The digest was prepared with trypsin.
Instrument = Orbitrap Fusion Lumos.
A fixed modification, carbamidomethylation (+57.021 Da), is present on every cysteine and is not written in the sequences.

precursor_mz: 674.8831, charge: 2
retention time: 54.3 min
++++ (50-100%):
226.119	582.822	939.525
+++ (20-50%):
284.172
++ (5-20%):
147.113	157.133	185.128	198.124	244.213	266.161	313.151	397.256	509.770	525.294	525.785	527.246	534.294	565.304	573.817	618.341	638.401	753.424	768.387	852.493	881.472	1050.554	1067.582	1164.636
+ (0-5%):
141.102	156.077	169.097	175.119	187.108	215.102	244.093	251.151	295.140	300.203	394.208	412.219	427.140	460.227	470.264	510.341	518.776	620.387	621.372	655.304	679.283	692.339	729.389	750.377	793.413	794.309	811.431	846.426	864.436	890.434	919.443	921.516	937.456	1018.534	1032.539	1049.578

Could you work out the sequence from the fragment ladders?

Precursor (2+) at m/z 674.8831: neutral mass 1347.752 Da.

Reading from the C-terminal end, the y series starts at water plus a proton (19.018):
y1 147.113: +128.095 = K
y2 284.172: +137.059 = H
y3 397.256: +113.084 = L/I
y4 510.341: +113.085 = L/I
y5 638.401: +128.060 = Q
y6 753.424: +115.023 = D
y7 852.493: +99.069 = V
y8 939.525: +87.032 = S
y9 1067.582: +128.057 = Q
y10 1164.636: +97.054 = P
From: last y ion; to: whole peptide (MH+); difference: 184.12 = tentatively A + L/I, order unknown

Sequence with mass gaps: [gap 184.12]PQSVDQLLHK. Each L may be isoleucine.

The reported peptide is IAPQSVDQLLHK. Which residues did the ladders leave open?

184.12 = IA (calculated 184.121)
Its calculated mass is 1347.751 Da, and the precursor gives 1347.752.

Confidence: confident
Identified fragments:
141.10,int(AP-CO)
147.11,y1
157.13,a2
169.10,int(AP)
185.13,b2
187.11,int(SV)
198.12,int(PQ-CO)
215.10,int(VD)
226.12,int(PQ)
244.09,int(DQ)
251.15,int(LH)
266.16,y2-H2O
284.17,y2
295.14,int(PQS-H2O)
313.15,int(PQS)
397.26,y3
412.22,int(PQSV)
470.26,y8++
510.34,y4
525.29,y9-H2O++
525.79,y9-NH3++
527.25,int(PQSVD)
534.29,y9++
573.82,y10-H2O++
582.82,y10++
618.34,y11++
621.37,y5-NH3
638.40,y5
655.30,int(PQSVDQ)
753.42,y6
852.49,y7
921.52,y8-H2O
939.53,y8
1049.58,y9-H2O
1050.55,y9-NH3
1067.58,y9
1164.64,y10